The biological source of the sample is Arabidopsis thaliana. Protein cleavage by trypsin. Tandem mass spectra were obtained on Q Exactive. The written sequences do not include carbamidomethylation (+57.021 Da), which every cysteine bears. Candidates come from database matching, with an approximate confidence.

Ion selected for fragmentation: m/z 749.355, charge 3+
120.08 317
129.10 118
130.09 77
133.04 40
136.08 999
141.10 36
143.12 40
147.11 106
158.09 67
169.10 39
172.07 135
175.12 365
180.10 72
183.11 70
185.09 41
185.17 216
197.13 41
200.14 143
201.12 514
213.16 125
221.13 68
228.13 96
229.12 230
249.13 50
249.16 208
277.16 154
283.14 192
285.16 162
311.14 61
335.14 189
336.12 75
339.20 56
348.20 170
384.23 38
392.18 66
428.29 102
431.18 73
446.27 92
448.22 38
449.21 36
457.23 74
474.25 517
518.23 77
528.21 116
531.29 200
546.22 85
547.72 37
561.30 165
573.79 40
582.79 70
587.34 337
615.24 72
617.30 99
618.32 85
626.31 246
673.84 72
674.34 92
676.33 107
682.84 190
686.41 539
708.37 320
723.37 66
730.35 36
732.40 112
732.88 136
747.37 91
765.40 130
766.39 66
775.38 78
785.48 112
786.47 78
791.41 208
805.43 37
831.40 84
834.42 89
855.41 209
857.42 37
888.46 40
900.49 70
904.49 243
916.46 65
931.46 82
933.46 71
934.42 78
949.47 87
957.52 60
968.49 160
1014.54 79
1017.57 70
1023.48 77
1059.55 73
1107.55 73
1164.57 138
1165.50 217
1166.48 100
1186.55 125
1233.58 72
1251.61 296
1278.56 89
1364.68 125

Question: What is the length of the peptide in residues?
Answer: Residues: 19.

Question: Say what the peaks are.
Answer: 120.08: immonium F; 133.04: immonium C(cam); 136.08: immonium Y; 158.09: y1-NH3; 175.12: y1; 336.12: b3; 446.27: y4; 547.72: b9++; 561.30: y5; 708.37: y6; 791.41: y7-CH4SO; 855.41: y7; 904.49: y8-CH4SO; 934.42: b8; 968.49: y8; 1278.56: b11

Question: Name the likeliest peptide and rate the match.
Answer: DGYYIHGQCAIIM[Oxidation]FDVTAR (secure)

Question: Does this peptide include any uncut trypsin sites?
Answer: Count: 0.

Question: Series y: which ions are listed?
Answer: y1, y4, y5, y6, y7 and y8.

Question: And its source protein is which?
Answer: GTP-binding nuclear protein Ran-1 (RAN1, P41916), residues 80 to 98 (shared; other genes: 5).

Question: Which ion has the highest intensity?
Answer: The ion immonium Y accounts for m/z 136.08: the immonium ion of tyrosine.